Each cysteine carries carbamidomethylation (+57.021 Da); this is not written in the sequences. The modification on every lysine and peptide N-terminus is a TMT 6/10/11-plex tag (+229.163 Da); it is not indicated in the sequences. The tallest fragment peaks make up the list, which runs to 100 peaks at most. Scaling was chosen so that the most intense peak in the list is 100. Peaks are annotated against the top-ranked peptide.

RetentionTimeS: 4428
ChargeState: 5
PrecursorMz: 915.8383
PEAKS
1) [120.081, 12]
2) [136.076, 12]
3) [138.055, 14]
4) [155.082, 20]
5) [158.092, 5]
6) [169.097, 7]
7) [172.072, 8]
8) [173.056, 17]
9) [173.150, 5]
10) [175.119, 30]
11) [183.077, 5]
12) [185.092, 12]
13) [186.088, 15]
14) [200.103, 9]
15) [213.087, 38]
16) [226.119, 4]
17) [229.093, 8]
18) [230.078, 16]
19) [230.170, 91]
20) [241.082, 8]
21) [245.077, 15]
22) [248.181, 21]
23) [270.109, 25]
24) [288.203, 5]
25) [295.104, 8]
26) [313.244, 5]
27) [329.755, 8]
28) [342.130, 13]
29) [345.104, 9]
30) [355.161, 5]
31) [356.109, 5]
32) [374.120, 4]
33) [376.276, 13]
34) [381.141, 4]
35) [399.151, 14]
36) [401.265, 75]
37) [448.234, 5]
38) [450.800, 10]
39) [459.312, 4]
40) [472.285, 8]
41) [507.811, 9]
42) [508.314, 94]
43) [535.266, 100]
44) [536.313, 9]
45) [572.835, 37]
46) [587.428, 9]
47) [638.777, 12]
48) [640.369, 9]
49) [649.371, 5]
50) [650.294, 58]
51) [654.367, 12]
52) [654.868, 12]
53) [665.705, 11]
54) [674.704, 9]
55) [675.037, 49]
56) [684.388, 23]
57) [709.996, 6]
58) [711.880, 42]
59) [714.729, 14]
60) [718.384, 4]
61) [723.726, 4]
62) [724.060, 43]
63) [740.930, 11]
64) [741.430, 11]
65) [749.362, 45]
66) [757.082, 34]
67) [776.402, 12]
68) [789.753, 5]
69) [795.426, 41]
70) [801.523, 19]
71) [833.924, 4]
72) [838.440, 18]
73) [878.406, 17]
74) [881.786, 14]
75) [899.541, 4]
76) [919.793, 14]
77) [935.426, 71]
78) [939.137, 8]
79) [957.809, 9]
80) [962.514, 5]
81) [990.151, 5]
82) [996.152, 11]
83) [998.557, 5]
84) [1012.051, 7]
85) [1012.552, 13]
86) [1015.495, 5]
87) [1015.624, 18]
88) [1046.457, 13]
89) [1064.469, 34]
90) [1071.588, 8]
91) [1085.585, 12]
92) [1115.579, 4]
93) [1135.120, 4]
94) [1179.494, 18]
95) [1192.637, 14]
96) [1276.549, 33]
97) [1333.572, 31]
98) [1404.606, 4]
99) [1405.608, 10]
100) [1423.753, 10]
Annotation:
mz,ion
175.119,y1 +R
288.203,y2 +L
448.234,y3 +C
535.266,y4 +S
650.294,y5 +D
749.362,y6 +V
878.406,y7 +E
935.426,y8 +G
1064.469,y9 +E
1179.494,y10 +D
1276.549,y11 +P
638.777,y11 2+
1333.572,y12 +G
1404.606,y13 +A
587.428,b1 +K
801.523,b3 +VD
401.265,b3 2+
450.800,b4 2+ +V
1015.624,b5 +D
508.314,b5 2+
572.835,b6 2+ +E
654.367,b7 2+ +Y
711.880,b8 2+ +D
776.402,b9 2+ +E
1012.051,b11 2+ +NK
675.037,b11 3+
1085.585,b12 2+ +F
724.060,b12 3+
1135.120,b13 2+ +V
757.082,b13 3+
1192.637,b14 2+ +D
795.426,b14 3+
838.440,b15 3+ +E
919.793,b17 3+ +ED
957.809,b19 3+ +GG
996.152,b20 3+ +D
158.092,y1-NH3
1046.457,y9-H2O
155.082,GP internal
173.056,DG internal
185.092,PD-CO internal
186.088,GQ internal
200.103,QA internal
213.087,PD internal
226.119,AGP internal
230.078,DGG internal
245.077,DE internal
270.109,GPD internal
342.130,PDE internal
345.104,DGGD internal
356.109,DEE-H2O internal
374.120,DEE internal
399.151,GPDE internal
120.081,immonium F
136.076,immonium Y
230.170,cleaved tag
654.868,b7 2+ isotope
1012.552,b11 2+ isotope
Top candidate: KVDVDEYDENKFVDEEDGGDGQAGPDEGEVDSCLR (confidence 0.90)
Modified residues: only the fixed ones | Chemical formula: C183[13C]12H299N46[15N]3O75S | Calculated mass: 4574.1123 Da | Cleavages seen: 29 of 34 | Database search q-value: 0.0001 | Protein match: Actin-related protein 2/3 complex subunit 5 (Arpc5, Q9CPW4) | Position in protein: 13-47 | Taxon: Mus musculus | Observed mass: 4574.155 Da | Order not shown by the fragments: V2-D3, N10-K11, E16-D17, G21-Q22

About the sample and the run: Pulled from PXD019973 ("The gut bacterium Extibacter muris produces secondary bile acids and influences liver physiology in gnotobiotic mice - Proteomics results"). The material is from Mus musculus. Cleaved with trypsin. The mass spectrometer was Q Exactive HF.